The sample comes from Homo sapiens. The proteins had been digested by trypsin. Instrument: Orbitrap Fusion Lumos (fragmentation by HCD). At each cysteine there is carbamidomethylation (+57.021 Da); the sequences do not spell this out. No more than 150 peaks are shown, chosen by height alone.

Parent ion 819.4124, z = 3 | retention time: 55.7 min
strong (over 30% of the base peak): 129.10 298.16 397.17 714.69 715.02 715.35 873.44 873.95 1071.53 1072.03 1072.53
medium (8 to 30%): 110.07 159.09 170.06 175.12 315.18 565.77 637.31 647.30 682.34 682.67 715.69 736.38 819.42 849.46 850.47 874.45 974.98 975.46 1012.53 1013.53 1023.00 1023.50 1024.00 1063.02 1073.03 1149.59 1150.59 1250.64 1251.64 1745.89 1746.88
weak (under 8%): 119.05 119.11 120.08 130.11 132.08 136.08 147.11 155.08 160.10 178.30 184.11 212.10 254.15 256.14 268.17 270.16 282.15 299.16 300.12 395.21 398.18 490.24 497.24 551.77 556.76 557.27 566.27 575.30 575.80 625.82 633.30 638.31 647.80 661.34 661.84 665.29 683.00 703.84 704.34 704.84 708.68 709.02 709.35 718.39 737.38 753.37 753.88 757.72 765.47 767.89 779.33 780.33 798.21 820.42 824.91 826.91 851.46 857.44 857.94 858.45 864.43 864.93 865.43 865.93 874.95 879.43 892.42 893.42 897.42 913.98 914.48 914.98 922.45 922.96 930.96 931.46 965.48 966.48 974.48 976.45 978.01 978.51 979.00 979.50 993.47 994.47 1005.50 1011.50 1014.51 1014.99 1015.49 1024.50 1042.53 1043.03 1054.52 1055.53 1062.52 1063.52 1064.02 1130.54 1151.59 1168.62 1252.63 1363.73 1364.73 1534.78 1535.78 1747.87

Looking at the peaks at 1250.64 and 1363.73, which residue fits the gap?
Measured gap 113.09 versus residue mass 113.08: a match to leucine or isoleucine (L/I).

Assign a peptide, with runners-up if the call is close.
WKPPSDPNGNITHYLVFWER [0.99]

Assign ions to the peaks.
1072.03 = y18++ M+1; 1071.53 = y18++; 715.02 = y18+++ M+1; 1072.53 = y18++ M+2; 714.69 = y18+++; 298.16 = b2-NH3; 715.35 = y18+++ M+2; 397.17 = internal PPSD; 873.44 = y14++; 873.95 = y14++ M+1; 1012.53 = y7; 1023.50 = y17++ M+1; 1023.00 = y17++; 849.46 = y6; 1073.03 = y18++ M+3; 159.09 = immonium W; 874.45 = y14++ M+2; 736.38 = y5; 1013.53 = y7 M+1; 1149.59 = y8; 1250.64 = y9; 715.69 = y18+++ M+3; 1024.00 = y17++ M+2; 637.31 = y4; 110.07 = immonium H; 1745.89 = y14; 1746.88 = y14 M+1; 850.47 = y6 M+1; 682.34 = y17+++; 1150.59 = y8 M+1; 1063.02 = y18-NH3++; 682.67 = y17+++ M+1; 315.18 = b2; 1251.64 = y9 M+1; 175.12 = y1; 974.98 = y16++ M+1; 1063.52 = y18-NH3++ M+1; 299.16 = b2-NH3 M+1; 575.30 = y8++; 300.12 = internal PSD; 974.48 = y16++; 737.38 = y5 M+1; 398.18 = internal PPSD M+1; 865.43 = y14-NH3++ M+1; 683.00 = y17+++ M+2; 1747.87 = y14 M+2; 864.93 = y14-NH3++; 490.24 = y3; 638.31 = y4 M+1; 1064.02 = y18-NH3++ M+2; 931.46 = y15++ M+1; 930.96 = y15++; 575.80 = y8++ M+1; 1024.50 = y17++ M+3; 1062.52 = y18-H2O++; 874.95 = y14++ M+3; 136.08 = immonium Y; 184.11 = internal PN-CO; 1151.59 = y8 M+2; 1252.63 = y9 M+2; 1363.73 = y10; 120.08 = immonium F; 965.48 = y16-H2O++; 212.10 = internal PN; 625.82 = y9++; 851.46 = y6 M+2; 767.89 = y12++; 282.15 = internal PPS; 160.10 = immonium W M+1; 865.93 = y14-NH3++ M+2; 1534.78 = y12; 1364.73 = y10 M+1; 1535.78 = y12 M+1; 395.21 = b3-NH3; 824.91 = y13++